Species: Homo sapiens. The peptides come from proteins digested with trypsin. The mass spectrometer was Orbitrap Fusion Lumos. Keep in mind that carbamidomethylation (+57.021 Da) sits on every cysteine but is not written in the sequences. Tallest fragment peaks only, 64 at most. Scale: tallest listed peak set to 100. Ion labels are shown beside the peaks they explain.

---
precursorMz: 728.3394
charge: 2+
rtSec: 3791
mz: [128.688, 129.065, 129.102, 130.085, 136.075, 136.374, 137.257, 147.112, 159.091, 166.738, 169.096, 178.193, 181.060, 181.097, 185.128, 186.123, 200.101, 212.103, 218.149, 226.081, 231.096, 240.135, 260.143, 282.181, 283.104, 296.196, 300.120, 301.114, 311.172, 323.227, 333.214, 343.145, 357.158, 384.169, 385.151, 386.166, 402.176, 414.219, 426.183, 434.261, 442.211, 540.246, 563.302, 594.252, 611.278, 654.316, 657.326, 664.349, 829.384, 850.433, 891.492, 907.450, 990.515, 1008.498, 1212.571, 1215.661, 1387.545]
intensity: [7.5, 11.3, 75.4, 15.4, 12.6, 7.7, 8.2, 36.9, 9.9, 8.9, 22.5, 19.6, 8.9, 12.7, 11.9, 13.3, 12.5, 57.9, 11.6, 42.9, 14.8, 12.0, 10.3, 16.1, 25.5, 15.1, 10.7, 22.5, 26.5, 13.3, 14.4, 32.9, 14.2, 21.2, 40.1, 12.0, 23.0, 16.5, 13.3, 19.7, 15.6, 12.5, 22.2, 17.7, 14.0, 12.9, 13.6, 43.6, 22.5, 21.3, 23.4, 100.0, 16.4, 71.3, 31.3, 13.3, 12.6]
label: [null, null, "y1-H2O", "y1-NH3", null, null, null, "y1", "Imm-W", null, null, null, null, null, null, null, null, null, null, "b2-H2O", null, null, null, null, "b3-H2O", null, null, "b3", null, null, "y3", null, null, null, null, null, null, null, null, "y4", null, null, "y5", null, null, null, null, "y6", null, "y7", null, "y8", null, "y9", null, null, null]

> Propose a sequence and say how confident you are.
{"ENGFTGWTETSVK": "99%"}

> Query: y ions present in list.
y1, y3, y4, y5, y6, y7, y8 and y9.

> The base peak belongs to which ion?
m/z 907.450 = y8; the last 8 residues (GWTETSVK), charge 1+.

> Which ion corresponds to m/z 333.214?
m/z: 333.214 | Ion: y3 | Description: the last 3 residues (SVK), charge 1+

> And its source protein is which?
Ras-related protein Rab-7L1 (RAB29, O14966), residues 145 to 157.